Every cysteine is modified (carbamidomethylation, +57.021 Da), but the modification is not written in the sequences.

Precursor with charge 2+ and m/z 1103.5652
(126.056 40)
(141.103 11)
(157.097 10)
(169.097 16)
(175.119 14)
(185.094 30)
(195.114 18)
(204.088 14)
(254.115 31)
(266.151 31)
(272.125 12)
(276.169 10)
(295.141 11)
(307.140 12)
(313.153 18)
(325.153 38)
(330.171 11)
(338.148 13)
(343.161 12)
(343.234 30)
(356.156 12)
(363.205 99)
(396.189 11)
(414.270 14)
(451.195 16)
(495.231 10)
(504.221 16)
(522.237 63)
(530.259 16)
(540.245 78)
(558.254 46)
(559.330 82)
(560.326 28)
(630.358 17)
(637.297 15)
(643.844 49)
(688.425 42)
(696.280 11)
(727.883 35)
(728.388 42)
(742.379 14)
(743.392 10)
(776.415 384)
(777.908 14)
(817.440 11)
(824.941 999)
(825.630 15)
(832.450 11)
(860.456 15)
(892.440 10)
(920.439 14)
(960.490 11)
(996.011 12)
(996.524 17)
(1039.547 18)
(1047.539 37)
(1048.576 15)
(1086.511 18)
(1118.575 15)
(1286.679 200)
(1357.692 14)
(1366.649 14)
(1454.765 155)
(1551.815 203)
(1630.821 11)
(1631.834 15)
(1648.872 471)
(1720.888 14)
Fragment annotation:
- internal AP-CO, 141.10
- internal PS-CO, 157.10
- internal AP, 169.10
- y1, 175.12
- internal PS, 185.09
- internal PP, 195.11
- internal PSS-H2O, 254.12
- internal APP, 266.15
- internal PSS, 272.13
- y2, 276.17
- b4-H2O, 295.14
- b4, 313.15
- internal SAPS, 343.16
- internal APPP, 363.21
- a7, 530.26
- b7-H2O, 540.25
- b7, 558.25
- y5, 559.33
- y6, 630.36
- b8-H2O, 637.30
- y13^2+, 643.84
- y15^2+, 727.88
- y15^2+ isotope, 728.39
- y16^2+, 776.42
- y17^2+, 824.94
- y8, 832.45
- y18^2+, 860.46
- b11, 920.44
- y21^2+, 996.01
- y10, 1047.54
- y11, 1118.58
- y13, 1286.68
- y14, 1357.69
- y15, 1454.77
- y16, 1551.82
- y17-NH3, 1631.83
- y17, 1648.87
Likeliest peptide: GSAPSSAPPPAPAASQTTAPSVTR
Match confidence: secure, 99%
Lower-ranked matches: none close
Chemical formula: C93H152N28O34
Calculated mass: 2205.1026 Da
Bonds covered: 15 of 23

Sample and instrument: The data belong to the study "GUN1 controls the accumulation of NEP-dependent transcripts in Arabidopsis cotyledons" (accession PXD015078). Sample species: Arabidopsis thaliana. Experimental condition: strain: Col-0; genotype: wild type; material: seedlings (cotyledons); treatment: lincomycin; time: 6 days after sowing; extract: soluble protein fraction. Proteins were subjected to digestion with trypsin. The peptides were measured on Q Exactive.